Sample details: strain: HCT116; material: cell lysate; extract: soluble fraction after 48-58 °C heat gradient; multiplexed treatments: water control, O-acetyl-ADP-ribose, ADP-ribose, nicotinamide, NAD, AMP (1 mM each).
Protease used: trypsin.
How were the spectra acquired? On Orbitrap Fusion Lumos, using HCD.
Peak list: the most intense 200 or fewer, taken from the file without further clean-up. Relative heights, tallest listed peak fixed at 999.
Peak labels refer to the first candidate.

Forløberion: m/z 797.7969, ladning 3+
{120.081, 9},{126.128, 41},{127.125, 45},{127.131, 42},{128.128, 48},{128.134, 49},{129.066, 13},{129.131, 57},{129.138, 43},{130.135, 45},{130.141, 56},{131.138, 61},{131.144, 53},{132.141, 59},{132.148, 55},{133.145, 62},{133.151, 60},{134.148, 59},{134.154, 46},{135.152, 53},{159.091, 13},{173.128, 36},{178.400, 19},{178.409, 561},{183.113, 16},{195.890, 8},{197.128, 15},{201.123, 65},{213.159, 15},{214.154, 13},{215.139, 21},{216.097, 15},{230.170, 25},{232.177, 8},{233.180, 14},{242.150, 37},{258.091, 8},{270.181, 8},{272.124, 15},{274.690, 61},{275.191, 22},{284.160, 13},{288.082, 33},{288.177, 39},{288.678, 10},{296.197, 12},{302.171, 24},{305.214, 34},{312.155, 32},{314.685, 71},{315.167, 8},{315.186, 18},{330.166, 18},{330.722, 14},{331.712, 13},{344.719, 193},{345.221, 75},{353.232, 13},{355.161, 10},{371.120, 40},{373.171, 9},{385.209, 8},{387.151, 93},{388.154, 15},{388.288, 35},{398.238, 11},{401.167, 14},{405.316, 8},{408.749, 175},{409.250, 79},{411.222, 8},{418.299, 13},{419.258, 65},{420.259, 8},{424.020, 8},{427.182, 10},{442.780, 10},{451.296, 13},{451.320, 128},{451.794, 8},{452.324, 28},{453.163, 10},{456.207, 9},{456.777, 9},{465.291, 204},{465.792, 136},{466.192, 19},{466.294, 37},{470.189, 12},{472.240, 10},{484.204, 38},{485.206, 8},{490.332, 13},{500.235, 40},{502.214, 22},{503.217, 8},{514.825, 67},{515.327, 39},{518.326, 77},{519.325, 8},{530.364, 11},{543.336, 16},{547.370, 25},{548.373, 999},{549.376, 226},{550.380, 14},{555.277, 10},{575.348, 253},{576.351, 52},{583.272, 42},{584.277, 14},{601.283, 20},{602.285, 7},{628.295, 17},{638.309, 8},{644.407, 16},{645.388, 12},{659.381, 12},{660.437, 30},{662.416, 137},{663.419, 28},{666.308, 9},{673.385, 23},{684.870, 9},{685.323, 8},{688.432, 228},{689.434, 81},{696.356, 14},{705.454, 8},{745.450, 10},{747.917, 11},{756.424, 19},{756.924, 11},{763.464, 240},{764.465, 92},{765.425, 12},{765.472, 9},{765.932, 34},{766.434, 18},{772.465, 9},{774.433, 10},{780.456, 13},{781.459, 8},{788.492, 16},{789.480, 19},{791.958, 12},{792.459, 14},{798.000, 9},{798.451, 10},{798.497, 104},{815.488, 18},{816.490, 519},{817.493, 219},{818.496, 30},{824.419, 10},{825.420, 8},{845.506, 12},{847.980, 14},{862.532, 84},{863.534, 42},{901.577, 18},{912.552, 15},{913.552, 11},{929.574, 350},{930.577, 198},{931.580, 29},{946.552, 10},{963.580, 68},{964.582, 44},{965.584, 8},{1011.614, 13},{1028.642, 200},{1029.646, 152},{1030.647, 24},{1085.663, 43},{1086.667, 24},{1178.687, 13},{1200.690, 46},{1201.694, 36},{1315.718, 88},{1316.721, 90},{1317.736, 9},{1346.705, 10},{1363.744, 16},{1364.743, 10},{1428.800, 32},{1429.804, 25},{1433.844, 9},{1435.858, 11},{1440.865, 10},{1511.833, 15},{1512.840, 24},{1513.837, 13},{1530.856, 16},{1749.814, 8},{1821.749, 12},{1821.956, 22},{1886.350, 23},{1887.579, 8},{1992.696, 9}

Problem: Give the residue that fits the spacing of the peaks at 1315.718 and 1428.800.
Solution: The spacing comes out at 113.082. That corresponds to leucine or isoleucine (L/I), residue mass 113.084.

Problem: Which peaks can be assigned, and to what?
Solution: {"451.32": "y1", "548.37": "y2", "274.69": "y2++", "662.42": "y3", "331.71": "y3++", "763.46": "y4", "862.53": "y5", "963.58": "y6", "1363.74": "y10", "419.26": "b1", "518.33": "b2", "575.35": "b3", "688.43": "b4", "816.49": "b5", "929.57": "b6", "1028.64": "b7", "1085.66": "b8", "1200.69": "b9", "1315.72": "b10", "1428.80": "b11", "530.36": "y2-H2O", "644.41": "y3-H2O", "645.39": "y3-NH3", "745.45": "y4-H2O", "845.51": "y5-NH3", "946.55": "y6-NH3", "1346.71": "y10-NH3", "912.55": "b6-NH3", "1011.61": "b7-NH3", "1511.83": "b12-H2O", "490.33": "a2", "660.44": "a4", "788.49": "a5", "901.58": "a6", "173.13": "int TV-CO", "183.11": "int TV-H2O", "197.13": "int LT-H2O", "201.12": "int TV", "213.16": "int IV", "214.15": "int IQ-CO", "215.14": "int LT", "216.10": "int TN", "242.15": "int IQ", "270.18": "int VGI", "272.12": "int VGD", "284.16": "int TVT-H2O", "288.08": "int GDD", "302.17": "int TVT", "312.16": "int DLT-H2O", "315.17": "int VTN", "330.17": "int DLT", "385.21": "int IVGD", "387.15": "int VGDD", "398.24": "int VGIQ", "401.17": "int GDDL", "305.21": "tag ion", "126.13": "reporter", "127.13": "reporter", "127.13": "reporter", "128.13": "reporter", "128.13": "reporter", "129.13": "reporter", "129.14": "reporter", "130.14": "reporter", "130.14": "reporter", "131.14": "reporter", "131.14": "reporter", "132.14": "reporter", "132.15": "reporter", "133.15": "reporter", "133.15": "reporter", "134.15": "reporter", "134.15": "reporter", "135.15": "reporter", "275.19": "y2++ isotope", "388.15": "int VGDD isotope", "420.26": "b1 isotope", "452.32": "y1 isotope", "519.33": "b2 isotope", "549.38": "y2 isotope", "550.38": "y2 2nd isotope", "576.35": "b3 isotope", "663.42": "y3 isotope", "689.43": "b4 isotope", "764.47": "y4 isotope", "765.47": "y4 2nd isotope", "817.49": "b5 isotope", "818.50": "b5 2nd isotope", "863.53": "y5 isotope", "913.55": "b6-NH3 isotope", "930.58": "b6 isotope", "931.58": "b6 2nd isotope", "964.58": "y6 isotope", "965.58": "y6 2nd isotope", "1029.65": "b7 isotope", "1030.65": "b7 2nd isotope", "1086.67": "b8 isotope", "1201.69": "b9 isotope", "1316.72": "b10 isotope", "1317.74": "b10 2nd isotope", "1364.74": "y10 isotope", "1429.80": "b11 isotope", "1512.84": "b12-H2O isotope", "1513.84": "b12-H2O 2nd isotope"}

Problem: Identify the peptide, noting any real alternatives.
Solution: (tmtpro)-NVGIQIVGDDLTVTNPK(tmtpro)
Estimated probability: 0.99
Also possible: none close

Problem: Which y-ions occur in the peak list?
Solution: y1, y2, y3, y4, y5, y6 and y10.

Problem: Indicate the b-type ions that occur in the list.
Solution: b1, b2, b3, b4, b5, b6, b7, b8, b9, b10 and b11.

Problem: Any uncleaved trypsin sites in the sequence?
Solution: Missed cleavages: none.